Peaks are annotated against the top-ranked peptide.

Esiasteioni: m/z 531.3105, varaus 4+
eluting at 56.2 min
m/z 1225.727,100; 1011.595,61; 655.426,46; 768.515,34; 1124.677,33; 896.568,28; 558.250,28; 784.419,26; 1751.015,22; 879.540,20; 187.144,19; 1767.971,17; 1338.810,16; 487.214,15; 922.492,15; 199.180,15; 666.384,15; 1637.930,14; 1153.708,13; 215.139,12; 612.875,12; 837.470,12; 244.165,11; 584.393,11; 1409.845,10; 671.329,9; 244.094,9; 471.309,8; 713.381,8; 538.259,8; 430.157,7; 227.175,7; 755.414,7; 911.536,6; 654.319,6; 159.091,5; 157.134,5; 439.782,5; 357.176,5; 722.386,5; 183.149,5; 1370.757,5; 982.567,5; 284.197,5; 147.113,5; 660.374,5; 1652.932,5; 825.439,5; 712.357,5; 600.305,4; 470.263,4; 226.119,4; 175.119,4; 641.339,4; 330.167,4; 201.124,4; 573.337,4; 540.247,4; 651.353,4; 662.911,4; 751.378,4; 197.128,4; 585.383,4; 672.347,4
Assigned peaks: y1 = 147.113; y2 = 244.165; y4 = 471.309; y5 = 584.393; y6 = 655.426; y7 = 768.515; y8 = 896.568; y9 = 1011.595; y10 = 1124.677; y11 = 1225.727; y12 = 1338.810; y13 = 1409.845; y16 = 1652.932; y17 = 1767.971; b2 = 227.175; b7 = 713.381; b8 = 784.419; y8-NH3 = 879.540; a2 = 199.180; int IT-CO = 187.144; int IT-H2O = 197.128; int IT = 215.139; int DQ = 244.094; int TLD = 330.167; int LDQ = 357.176; int LDQL = 470.263
Candidates:
1. ILKN[Deamidated]GGEAITLDQLALRAPK: 95%
Modifications: deamidation on N4
Formula: C94H164N26O29
Calculated mass: 2121.2158 Da
Mass error: -1.3 ppm
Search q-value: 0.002
Organism: Candida albicans
Precursor neutral mass: 2121.213 Da

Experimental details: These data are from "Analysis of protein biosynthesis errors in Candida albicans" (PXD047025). Organism of origin: Candida albicans. Glass-bead lysis, then 12% SDS-PAGE with 8 gel fractions per lane and in-gel tryptic digestion. C18 nanoLC with a 92 min gradient on a Q Exactive, DDA top-10 HCD. Reinjections used exclusion lists of the most abundant peptides. Sample details: strain: T0; genotype: wild type; material: cells; medium: YPD; time: exponential phase (OD 1.0-1.5). Protease used: trypsin. Note that the instrument was Q Exactive.